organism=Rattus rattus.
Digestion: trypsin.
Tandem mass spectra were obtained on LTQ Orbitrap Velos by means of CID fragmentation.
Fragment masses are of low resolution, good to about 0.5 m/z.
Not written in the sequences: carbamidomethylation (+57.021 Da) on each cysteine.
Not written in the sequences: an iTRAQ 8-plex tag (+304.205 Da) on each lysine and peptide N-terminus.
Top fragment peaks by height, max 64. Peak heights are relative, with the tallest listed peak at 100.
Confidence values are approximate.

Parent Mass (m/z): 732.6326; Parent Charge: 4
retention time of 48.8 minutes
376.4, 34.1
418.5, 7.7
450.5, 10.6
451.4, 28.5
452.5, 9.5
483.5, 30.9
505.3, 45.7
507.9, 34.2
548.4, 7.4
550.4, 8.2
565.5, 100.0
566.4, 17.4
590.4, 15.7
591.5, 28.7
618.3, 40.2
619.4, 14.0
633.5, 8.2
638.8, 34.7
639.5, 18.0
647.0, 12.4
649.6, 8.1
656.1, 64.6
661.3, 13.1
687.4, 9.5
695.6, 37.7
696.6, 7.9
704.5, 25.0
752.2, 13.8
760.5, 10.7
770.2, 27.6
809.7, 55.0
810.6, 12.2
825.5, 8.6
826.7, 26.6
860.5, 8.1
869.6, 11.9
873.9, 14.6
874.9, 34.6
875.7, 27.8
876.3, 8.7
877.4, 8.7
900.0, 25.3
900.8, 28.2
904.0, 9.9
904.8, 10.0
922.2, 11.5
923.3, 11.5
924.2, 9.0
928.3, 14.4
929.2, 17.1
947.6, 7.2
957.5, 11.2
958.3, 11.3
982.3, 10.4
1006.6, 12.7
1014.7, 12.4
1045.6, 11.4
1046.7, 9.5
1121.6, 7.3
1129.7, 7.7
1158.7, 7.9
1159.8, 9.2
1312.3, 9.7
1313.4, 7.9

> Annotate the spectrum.
451.4: y1
550.4: y2
649.6: y3
483.5: y5²⁺
656.1: y8²⁺
770.2: y10²⁺
900.0: y12²⁺
957.5: y13²⁺
450.5: b4²⁺
507.9: b5²⁺
1129.7: b6
565.5: b6²⁺
695.6: b8²⁺
752.2: b9²⁺
809.7: b10²⁺
873.9: b11²⁺
982.3: b13²⁺
947.6: y5-H2O
590.4: b2-H2O
638.8: b7²⁺ or y13³⁺
826.7: y11²⁺ or b17³⁺
452.5: y1 13C

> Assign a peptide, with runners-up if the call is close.
FRYQDDFLLDESECRVVK
Match confidence: very strong

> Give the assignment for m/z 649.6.
The ion observed at m/z 649.6 is y3. It represents the last 3 residues (VVK), charge 1+.

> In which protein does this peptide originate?
Serine/threonine-protein kinase DCLK1 (Dclk1, A0A8I5ZWQ8, Rattus norvegicus), residues 263 to 280.

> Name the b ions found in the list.
b4, b5, b6, b8, b9, b10, b11 and b13.